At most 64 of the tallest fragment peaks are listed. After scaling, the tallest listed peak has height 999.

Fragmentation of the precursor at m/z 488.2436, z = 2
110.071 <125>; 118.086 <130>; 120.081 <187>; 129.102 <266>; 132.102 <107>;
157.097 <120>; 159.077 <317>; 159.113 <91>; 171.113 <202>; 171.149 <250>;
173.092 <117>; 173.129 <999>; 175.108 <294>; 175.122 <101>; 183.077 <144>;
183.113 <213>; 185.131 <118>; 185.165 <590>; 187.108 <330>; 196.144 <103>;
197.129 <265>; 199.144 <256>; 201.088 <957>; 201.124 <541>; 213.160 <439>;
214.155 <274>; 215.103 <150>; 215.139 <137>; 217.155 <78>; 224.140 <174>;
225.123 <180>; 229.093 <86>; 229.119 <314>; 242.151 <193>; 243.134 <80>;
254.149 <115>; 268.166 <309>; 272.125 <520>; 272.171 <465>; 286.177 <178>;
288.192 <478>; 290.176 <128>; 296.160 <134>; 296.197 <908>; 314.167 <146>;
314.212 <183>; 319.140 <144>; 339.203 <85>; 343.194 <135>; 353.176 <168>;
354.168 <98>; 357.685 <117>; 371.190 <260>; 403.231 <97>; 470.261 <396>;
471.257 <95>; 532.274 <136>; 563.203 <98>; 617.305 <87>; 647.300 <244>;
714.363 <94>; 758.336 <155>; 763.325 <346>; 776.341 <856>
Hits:
* VITVEDHY, probability 90%
Modifications: none
Calculated monoisotopic mass: 974.4709 Da
Precursor error: +1.8 ppm
Bonds covered: 4 of 7
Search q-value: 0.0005
Stretches of unproven order: V1-I2, E5-D6, H7-Y8
Matched peaks:
110.071 <125> (imm. H); 118.086 <130> (unassigned); 120.081 <187> (unassigned); 129.102 <266> (unassigned); 132.102 <107> (unassigned);
157.097 <120> (unassigned); 159.077 <317> (unassigned); 159.113 <91> (unassigned); 171.113 <202> (unassigned); 171.149 <250> (unassigned);
173.092 <117> (unassigned); 173.129 <999> (unassigned); 175.108 <294> (unassigned); 175.122 <101> (unassigned); 183.077 <144> (unassigned);
183.113 <213> (unassigned); 185.131 <118> (unassigned); 185.165 <590> (a2); 187.108 <330> (unassigned); 196.144 <103> (unassigned);
197.129 <265> (unassigned); 199.144 <256> (unassigned); 201.088 <957> (unassigned); 201.124 <541> (unassigned); 213.160 <439> (b2);
214.155 <274> (unassigned); 215.103 <150> (unassigned); 215.139 <137> (unassigned); 217.155 <78> (unassigned); 224.140 <174> (unassigned);
225.123 <180> (unassigned); 229.093 <86> (unassigned); 229.119 <314> (unassigned); 242.151 <193> (unassigned); 243.134 <80> (unassigned);
254.149 <115> (unassigned); 268.166 <309> (unassigned); 272.125 <520> (unassigned); 272.171 <465> (unassigned); 286.177 <178> (unassigned);
288.192 <478> (unassigned); 290.176 <128> (unassigned); 296.160 <134> (unassigned); 296.197 <908> (b3-18); 314.167 <146> (unassigned);
314.212 <183> (b3); 319.140 <144> (y2); 339.203 <85> (unassigned); 343.194 <135> (unassigned); 353.176 <168> (unassigned);
354.168 <98> (unassigned); 357.685 <117> (unassigned); 371.190 <260> (unassigned); 403.231 <97> (unassigned); 470.261 <396> (unassigned);
471.257 <95> (unassigned); 532.274 <136> (unassigned); 563.203 <98> (y4); 617.305 <87> (unassigned); 647.300 <244> (unassigned);
714.363 <94> (unassigned); 758.336 <155> (unassigned); 763.325 <346> (y6); 776.341 <856> (unassigned)

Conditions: Sample source (organism): Danio rerio. Sample details: material: gut; genotype: wild type. Proteolysis: trypsin. Instrument: Orbitrap Exploris 480 (fragmentation by HCD).